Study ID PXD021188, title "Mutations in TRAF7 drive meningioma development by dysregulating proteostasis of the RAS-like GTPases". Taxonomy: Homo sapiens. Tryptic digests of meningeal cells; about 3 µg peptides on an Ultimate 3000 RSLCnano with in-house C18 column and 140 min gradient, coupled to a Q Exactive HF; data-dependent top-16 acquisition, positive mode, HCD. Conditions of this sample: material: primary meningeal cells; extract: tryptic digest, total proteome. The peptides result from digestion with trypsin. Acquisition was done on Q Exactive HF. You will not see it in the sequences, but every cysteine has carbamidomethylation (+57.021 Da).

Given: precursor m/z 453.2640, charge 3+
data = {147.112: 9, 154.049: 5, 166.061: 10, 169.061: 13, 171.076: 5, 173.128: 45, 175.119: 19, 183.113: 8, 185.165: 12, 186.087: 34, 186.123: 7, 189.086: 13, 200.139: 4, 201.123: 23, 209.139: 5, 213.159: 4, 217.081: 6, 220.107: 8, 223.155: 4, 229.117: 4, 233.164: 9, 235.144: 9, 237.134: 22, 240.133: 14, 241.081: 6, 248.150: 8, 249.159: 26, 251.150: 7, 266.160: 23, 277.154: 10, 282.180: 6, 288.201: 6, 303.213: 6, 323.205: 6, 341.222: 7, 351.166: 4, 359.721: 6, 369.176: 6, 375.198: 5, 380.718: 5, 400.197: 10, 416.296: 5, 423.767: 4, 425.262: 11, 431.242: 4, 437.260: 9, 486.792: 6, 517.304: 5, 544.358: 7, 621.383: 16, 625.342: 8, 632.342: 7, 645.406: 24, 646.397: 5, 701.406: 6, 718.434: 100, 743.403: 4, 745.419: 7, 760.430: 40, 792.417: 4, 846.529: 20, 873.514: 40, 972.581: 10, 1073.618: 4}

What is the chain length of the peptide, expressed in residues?
The peptide has 12 residues.

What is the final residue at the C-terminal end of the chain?
That is lysine (K).

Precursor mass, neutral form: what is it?
1356.770 Da, from (m/z − 1.00728) × 3.

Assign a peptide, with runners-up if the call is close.
ANVTVLDTQIRK, firm

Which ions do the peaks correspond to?
y1 (147.112) | b2-NH3 (169.061) | b2 (186.087) | y3-NH3++ (200.139) | y2 (303.213) | y5++ (323.205) | b4-NH3 (369.176) | y6++ (380.718) | y3 (416.296) | y7++ (437.260) | y8++ (486.792) | y4 (544.358) | y5 (645.406) | y6-NH3 (743.403) | y6 (760.430) | y7 (873.514) | y8 (972.581) | y9 (1073.618)